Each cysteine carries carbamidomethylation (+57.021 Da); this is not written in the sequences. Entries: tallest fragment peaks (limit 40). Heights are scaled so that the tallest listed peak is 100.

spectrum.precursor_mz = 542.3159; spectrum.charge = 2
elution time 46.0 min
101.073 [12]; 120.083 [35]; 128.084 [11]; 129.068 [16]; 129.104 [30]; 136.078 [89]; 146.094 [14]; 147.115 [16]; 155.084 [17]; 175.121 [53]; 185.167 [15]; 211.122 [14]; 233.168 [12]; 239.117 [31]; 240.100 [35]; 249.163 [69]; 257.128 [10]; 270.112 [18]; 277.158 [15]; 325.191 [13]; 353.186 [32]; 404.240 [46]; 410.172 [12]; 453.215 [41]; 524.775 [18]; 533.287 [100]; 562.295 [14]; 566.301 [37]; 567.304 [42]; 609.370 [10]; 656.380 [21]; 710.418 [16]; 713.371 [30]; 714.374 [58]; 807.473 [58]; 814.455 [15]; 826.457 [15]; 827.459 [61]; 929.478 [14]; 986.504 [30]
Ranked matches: {"IYPTSYLVK": 0.99}
Modified residues: none | Error: +14.8 ppm | Matched intensity: 30% | Backbone bonds with an ion: 5 of 8 | Source protein: DNA-binding response regulator (CNY62_09160, A0A1D2KXN5) | Taxon: Brochothrix thermosphacta | Neutral mass: 1082.617 Da
Assignments:
* 147.115 = y1
* 609.370 = y5
* 710.418 = y6
* 807.473 = y7
* 404.240 = y7²⁺
* 277.158 = b2
* 562.295 = b5
* 129.104 = y1-H2O
* 249.163 = a2
* 136.078 = imm. Y

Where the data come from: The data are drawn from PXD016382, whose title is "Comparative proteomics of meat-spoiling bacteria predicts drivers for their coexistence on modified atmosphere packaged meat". Recorded for this sample: material: bacterial cells; medium: meat simulation medium; time: exponential growth phase. Cleavage enzyme: trypsin. Data were collected with HCD fragmentation on Q Exactive HF-X.